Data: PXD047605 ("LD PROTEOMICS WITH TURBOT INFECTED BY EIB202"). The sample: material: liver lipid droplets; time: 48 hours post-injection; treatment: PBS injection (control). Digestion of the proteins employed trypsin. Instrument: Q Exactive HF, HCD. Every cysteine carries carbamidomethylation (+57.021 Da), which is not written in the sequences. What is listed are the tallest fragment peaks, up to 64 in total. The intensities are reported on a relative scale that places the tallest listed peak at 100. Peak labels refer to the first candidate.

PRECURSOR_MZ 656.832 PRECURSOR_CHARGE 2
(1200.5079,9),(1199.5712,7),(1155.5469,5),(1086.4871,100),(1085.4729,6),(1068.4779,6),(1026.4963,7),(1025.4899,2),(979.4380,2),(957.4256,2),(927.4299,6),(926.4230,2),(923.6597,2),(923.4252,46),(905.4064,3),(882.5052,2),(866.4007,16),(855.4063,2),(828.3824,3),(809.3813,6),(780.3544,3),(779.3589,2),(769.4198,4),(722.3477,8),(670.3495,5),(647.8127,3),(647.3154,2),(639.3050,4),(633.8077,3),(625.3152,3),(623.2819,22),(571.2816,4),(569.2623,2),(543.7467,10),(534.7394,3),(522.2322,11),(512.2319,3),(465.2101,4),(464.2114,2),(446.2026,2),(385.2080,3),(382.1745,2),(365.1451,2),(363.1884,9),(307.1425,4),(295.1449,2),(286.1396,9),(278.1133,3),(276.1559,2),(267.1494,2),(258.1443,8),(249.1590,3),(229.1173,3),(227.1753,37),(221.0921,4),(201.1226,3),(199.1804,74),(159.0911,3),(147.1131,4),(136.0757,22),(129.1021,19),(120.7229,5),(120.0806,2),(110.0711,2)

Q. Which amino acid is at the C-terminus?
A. Lysine [K].

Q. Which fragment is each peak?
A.
ion	m/z
y1	147.1131
y2	307.1425
y4	465.2101
y5	522.2322
y6	623.2819
y7	722.3477
y8	809.3813
y9	866.4007
y10	923.4252
y11	1086.4871
y11++	543.7467
y12	1199.5712
b2	227.1753
y1-H2O	129.1021
y10-H2O	905.4064
y11-H2O	1068.4779
y11-H2O++	534.7394
a2	199.1804
internal-VT	201.1226
internal-YG	221.0921
internal-VTG	258.1443
internal-YGG	278.1133
internal-YGGS	365.1451
Imm-Y	136.0757

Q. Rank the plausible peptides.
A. IIYGGSVTGGTCK (prob. 0.99)